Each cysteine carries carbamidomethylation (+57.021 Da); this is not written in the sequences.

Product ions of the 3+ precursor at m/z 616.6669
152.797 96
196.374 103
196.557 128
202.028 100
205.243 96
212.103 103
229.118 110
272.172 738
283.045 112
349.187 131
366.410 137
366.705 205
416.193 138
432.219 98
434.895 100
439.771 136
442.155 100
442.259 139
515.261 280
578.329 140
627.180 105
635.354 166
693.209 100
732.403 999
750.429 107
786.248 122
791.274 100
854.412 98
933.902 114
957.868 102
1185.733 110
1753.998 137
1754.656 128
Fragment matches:
y6: 578.33
y7: 635.35
y8: 732.40
y8^2+: 366.71
b2: 229.12
internal PGG: 212.10
internal PGGFG: 416.19
internal PGGFGV: 515.26
Putative peptide: LDVSAFDAAIIPGGFGVAK
Assignment confidence: low, 60%
Other possibilities: something else (low, 40%)

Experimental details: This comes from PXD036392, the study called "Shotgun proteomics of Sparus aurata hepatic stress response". Taxon: Sparus aurata. Conditions of this sample: material: liver; trial: overcrowding; time: 54 days. The digest was prepared with trypsin. Instrument | Q Exactive.